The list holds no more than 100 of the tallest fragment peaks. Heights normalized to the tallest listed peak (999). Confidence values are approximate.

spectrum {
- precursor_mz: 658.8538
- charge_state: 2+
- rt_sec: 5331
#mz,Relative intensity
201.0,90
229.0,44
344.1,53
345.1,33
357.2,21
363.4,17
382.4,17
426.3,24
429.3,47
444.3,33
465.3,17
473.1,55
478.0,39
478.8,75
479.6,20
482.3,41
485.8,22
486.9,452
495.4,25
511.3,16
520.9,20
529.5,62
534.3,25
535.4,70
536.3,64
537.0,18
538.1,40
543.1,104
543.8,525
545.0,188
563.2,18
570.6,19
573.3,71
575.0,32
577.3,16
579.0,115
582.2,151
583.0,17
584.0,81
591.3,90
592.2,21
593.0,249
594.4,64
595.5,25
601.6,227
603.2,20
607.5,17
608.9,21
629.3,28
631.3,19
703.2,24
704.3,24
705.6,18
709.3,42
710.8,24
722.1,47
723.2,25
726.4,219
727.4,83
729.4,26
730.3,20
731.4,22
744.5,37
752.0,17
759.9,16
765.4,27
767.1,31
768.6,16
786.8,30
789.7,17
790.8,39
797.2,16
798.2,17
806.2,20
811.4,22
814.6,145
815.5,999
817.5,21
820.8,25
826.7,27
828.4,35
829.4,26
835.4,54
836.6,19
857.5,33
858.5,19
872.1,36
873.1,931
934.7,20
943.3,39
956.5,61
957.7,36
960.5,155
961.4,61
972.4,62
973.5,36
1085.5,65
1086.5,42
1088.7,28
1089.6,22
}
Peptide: DIKSFPFHIVN
Probability correct: 99%
Mods: none
Formula: C63H93N15O16
Calculated monoisotopic mass: 1315.6925 Da
Precursor mass error: +0.4 ppm
Matched intensity: 33%
Cleavages seen: 9 of 10
Protein match: Endoplasmic reticulum chaperone BiP (bip1, P36604)
Protein positions: 117-127
Measured neutral mass: 1315.693 Da
Order taken from the database: V10-N11
Matched peaks: {"482.3": "y4", "629.3": "y5", "726.4": "y6", "960.5": "y8", "601.6": "y10++", "229.0": "b2", "357.2": "b3", "444.3": "b4", "591.3": "b5", "835.4": "b7", "972.4": "b8", "486.9": "b8++", "1085.5": "b9", "543.8": "b9++", "709.3": "y6-NH3", "573.3": "b5-H2O", "201.0": "a2", "592.2": "b5 M+1", "727.4": "y6 M+1", "836.6": "b7 M+1", "961.4": "y8 M+1", "973.5": "b8 M+1", "1086.5": "b9 M+1"}

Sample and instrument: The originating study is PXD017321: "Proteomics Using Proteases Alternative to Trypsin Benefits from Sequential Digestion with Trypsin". Organism(s): Schizosaccharomyces pombe OY26. Precursors were fragmented using CID; instrument: LTQ Orbitrap Elite. Fragments were measured at unit resolution, so match them within 0.5 m/z.